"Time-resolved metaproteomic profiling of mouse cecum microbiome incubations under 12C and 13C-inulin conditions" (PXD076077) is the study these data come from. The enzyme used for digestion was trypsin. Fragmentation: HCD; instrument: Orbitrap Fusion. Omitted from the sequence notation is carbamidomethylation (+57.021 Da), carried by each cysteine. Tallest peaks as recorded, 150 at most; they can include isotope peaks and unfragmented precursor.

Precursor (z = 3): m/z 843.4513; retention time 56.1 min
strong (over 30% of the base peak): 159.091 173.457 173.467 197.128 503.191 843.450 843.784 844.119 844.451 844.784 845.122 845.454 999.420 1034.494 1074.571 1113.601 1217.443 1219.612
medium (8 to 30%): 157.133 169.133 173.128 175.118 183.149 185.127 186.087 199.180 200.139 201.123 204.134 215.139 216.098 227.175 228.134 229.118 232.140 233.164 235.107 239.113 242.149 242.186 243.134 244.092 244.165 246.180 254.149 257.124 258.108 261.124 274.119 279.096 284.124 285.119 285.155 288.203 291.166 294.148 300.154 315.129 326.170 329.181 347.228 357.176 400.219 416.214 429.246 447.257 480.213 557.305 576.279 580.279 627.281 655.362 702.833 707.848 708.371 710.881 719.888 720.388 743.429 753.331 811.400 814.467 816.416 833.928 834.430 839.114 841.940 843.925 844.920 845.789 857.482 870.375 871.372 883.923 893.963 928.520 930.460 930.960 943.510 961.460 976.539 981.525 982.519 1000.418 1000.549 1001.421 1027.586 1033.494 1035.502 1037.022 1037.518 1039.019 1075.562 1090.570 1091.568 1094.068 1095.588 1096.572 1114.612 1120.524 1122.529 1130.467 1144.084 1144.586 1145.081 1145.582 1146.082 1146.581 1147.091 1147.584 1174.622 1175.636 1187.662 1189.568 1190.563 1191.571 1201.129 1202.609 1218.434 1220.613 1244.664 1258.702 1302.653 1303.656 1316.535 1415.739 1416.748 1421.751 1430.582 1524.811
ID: KLTLNVGYSHPVEFEAPEGITVK - 99%
Modified residues: none; Elemental formula: C116H182N28O35; Error: -0.1 ppm; Cleavages seen: 12 of 22; Precursor neutral mass: 2527.332 Da; Order not shown by the fragments: K1-L2, T3-L4, N5-V6, G7-S9, P11-V12, P17-I20, V22-K23
Fragment assignments: 246.18 y2, 347.23 y3, 743.43 y7, 814.47 y8, 943.51 y9, 1090.57 y10, 1219.61 y11, 1415.74 y13, 708.37 y13(2+), 930.46 y17(2+), 1037.02 y19(2+), 1144.08 y21(2+), 242.19 b2, 976.54 b9, 1113.60 b10, 557.31 b10(2+), 655.36 b12(2+), 719.89 b13(2+), 1095.59 b10-H2O, 1096.57 b10-NH3, 1421.75 b13-NH3, 710.88 b13-H2O(2+), 843.45 prec(3+), 284.12 int. PEG, 300.15 int. EGI, 326.17 int. PVE, 329.18 int. TLN, 720.39 b13(2+) iso1, 843.78 prec(3+) iso1, 844.12 prec(3+) iso2, 844.45 prec(3+) iso3, 930.96 y17(2+) iso1, 1037.52 y19(2+) iso1, 1091.57 y10 iso1, 1114.61 b10 iso1, 1144.59 y21(2+) iso1, 1145.08 y21(2+) iso2, 1145.58 y21(2+) iso3, 1220.61 y11 iso1, 1416.75 y13 iso1